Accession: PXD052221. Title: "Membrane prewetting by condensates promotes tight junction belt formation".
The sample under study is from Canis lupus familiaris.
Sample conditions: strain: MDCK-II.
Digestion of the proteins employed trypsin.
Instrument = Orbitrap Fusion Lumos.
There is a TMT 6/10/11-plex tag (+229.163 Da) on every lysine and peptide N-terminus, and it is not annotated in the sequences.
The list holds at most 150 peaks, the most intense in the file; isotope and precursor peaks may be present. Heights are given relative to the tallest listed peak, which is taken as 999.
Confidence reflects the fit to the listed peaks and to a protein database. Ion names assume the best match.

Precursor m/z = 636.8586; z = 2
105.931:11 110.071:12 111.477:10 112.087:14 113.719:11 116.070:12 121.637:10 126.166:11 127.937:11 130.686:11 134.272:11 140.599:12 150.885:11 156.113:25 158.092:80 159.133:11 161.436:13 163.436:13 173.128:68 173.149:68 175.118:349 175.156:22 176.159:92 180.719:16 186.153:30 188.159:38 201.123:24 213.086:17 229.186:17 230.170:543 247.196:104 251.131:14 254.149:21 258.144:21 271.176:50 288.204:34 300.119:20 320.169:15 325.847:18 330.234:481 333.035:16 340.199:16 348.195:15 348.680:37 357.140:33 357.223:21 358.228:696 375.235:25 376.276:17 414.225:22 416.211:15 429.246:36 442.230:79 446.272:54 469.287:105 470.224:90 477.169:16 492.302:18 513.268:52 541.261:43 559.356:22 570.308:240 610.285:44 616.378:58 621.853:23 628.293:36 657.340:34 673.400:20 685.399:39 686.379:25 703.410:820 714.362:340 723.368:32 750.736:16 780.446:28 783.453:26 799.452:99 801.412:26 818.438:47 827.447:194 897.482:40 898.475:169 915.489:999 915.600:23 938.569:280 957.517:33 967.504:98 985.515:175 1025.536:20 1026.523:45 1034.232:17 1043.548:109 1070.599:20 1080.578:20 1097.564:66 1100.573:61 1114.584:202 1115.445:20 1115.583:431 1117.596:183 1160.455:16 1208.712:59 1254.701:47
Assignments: [(175.118, "y1"), (288.204, "y2"), (375.235, "y3"), (446.272, "y4"), (559.356, "y5"), (616.378, "y6"), (703.410, "y7"), (818.438, "y8"), (915.489, "y9"), (358.228, "b1"), (570.308, "b3"), (657.340, "b4"), (714.362, "b5"), (827.447, "b6"), (898.475, "b7"), (985.515, "b8"), (158.092, "y1-17"), (271.176, "y2-17"), (357.223, "y3-18"), (429.246, "y4-17"), (685.399, "y7-18"), (686.379, "y7-17"), (801.412, "y8-17"), (897.482, "y9-18"), (967.504, "b8-18"), (1080.578, "b9-18"), (330.234, "a1"), (799.452, "a6"), (957.517, "a8"), (173.128, "int(SI-28)"), (201.123, "int(SI)"), (213.086, "int(PD)"), (258.144, "int(SGI)"), (300.119, "int(PDS)"), (357.140, "int(PDSG)"), (470.224, "int(PDSGI)"), (541.261, "int(PDSGIA)"), (112.087, "imm(R-17)"), (230.170, "tag ion")]
Peptide candidates:
1) QPDSGIASIR | confident, 99%
Modifications: only the fixed ones; Chemical formula: C51[13C]4H94N15[15N]O18; Calculated mass: 1271.7037 Da; Precursor mass error: -0.8 ppm; Matched intensity: 68%; Bonds covered: 9 of 9; Source protein: Dolichyl-diphosphooligosaccharide--protein glycosyltransferase subunit 1 (RPN1, E2RQ08); Location: 269-278